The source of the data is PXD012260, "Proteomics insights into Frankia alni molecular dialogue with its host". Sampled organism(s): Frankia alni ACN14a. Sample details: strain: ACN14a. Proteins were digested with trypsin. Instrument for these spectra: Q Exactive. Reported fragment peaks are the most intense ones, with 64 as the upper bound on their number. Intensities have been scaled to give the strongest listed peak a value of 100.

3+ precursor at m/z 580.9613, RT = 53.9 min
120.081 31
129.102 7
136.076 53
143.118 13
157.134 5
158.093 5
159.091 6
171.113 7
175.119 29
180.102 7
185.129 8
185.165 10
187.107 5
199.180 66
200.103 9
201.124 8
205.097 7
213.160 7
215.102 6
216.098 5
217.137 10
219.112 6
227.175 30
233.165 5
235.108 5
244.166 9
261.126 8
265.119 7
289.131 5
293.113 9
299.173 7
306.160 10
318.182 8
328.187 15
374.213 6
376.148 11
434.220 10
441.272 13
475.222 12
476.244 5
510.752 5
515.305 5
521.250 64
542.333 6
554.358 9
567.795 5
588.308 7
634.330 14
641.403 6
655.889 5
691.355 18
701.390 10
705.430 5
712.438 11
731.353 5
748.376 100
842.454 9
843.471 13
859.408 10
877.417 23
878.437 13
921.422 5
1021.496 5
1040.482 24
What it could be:
  LIVDLM[Oxidation]YEGGISQMR: near certain
Modifications: oxidation on M6
Formula: C75H125N19O24S2
Monoisotopic mass: 1739.8586 Da
Mass error: +2.0 ppm
Share of listed intensity explained: 71%
Precursor neutral mass: 1739.862 Da
Stretches of unproven order: V3-D4
Explained peaks:
y7 748.376
a2 199.180
y4 521.250
imm. Y 136.076
b2 227.175
y1 175.119
y9 1040.482
y8 877.417
y6 691.355
int IVD 328.187
y5 634.330
b4 441.272
int GI-CO 143.118
int VDLM[Oxidation] 475.222
int IV-CO 185.165
y3 434.220
y2 306.160
b6 701.390
y8-H2O 859.408
b5 554.358
int YE 293.113
y4++ 261.126
int IS 201.124
int YE-CO 265.119
int IV 213.160
int GI 171.113
int VD 215.102
int VD-CO 187.107
y2-NH3 289.131
y1-NH3 158.093
int SQ 216.098
y7-NH3 731.353